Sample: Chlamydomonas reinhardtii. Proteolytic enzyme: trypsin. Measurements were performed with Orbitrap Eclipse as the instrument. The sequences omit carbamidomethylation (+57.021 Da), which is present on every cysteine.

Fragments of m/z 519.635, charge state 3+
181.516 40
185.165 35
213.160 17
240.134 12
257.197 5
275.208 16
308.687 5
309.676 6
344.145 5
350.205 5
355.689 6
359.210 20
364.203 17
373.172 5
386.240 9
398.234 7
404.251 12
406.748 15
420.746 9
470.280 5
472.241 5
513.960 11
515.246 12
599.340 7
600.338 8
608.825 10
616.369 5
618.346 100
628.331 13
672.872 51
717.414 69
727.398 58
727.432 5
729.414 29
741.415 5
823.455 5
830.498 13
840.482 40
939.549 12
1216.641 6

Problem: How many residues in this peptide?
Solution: 13 residues in total.

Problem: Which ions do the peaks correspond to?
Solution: y2+ = 275.208, y3+ = 404.251, y5+ = 618.346, y5++ = 309.676, y6+ = 717.414, y6++ = 359.210, y7+ = 830.498, y10+ = 1216.641, y10++ = 608.825, y11++ = 672.872, y12++ = 729.414, b2+ = 213.160, b5+ = 599.340, b6+ = 727.398, b6++ = 364.203, b7+ = 840.482, b7++ = 420.746, b8+ = 939.549, b8++ = 470.280, y2-H2O+ = 257.197, y3-H2O+ = 386.240, y5-H2O+ = 600.338, y6-H2O++ = 350.205, y7-H2O++ = 406.748, b6-NH3++ = 355.689, b7-NH3+ = 823.455, a2+ = 185.165, parent-NH3+++ = 513.960, int(VDE) = 344.145, int(DEK) = 373.172, int(VDEK) = 472.241, int(KEEQ) = 515.246

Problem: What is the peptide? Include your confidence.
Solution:
1. VLKEEQIVVDEKK	99%

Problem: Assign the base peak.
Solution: At m/z 618.346 the ion is y5+, which denotes the last 5 residues (VDEKK), charge 1+.

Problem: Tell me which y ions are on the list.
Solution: y2, y3, y5, y6, y7, y10, y11 and y12.

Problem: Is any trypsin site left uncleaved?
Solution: Cleavage was missed after K3 and K12, for a total of 2.